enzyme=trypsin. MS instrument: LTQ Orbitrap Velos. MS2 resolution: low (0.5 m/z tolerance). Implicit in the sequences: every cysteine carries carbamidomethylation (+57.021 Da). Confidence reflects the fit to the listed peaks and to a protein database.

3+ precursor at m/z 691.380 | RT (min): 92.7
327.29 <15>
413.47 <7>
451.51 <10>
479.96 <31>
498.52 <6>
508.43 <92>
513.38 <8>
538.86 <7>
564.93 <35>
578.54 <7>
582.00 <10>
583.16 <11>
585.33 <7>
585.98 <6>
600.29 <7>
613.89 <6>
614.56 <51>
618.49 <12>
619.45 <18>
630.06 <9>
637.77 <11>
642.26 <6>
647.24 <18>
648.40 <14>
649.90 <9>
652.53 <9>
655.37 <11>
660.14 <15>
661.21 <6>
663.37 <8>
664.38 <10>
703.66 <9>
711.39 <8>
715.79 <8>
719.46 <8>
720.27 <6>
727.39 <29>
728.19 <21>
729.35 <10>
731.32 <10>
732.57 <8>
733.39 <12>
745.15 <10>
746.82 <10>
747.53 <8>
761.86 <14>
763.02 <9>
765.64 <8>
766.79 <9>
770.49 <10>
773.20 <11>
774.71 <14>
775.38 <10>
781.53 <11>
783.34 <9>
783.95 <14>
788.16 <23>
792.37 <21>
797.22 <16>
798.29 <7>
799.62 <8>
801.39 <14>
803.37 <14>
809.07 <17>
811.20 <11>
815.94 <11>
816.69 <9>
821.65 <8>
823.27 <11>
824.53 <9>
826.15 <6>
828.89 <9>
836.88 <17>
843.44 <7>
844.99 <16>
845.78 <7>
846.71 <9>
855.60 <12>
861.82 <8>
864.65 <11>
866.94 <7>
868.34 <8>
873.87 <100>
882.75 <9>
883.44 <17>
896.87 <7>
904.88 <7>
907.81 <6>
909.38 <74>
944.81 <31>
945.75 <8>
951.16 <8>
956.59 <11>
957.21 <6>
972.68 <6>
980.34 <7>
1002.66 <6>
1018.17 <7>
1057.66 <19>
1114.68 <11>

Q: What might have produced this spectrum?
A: (+42.01)-AAAAYELLVLGGGSGGLAGARR
Chance of being right: 99%

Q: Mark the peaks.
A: 327.29 (b4) | 479.96 (y11(2+)) | 508.43 (y12(2+)) | 564.93 (y13(2+)) | 614.56 (y14(2+)) | 619.45 (b6) | 732.57 (b7) | 792.37 (y17(2+)) | 873.87 (y18(2+)) | 909.38 (y19(2+)) | 944.81 (y20(2+)) | 980.34 (y21(2+)) | 1057.66 (b10) | 1114.68 (b11)

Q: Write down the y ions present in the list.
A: y11, y12, y13, y14, y17, y18, y19, y20 and y21.

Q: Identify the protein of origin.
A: Glutathione reductase (GSR, A0A8V0Y3H0), residues 2 to 23.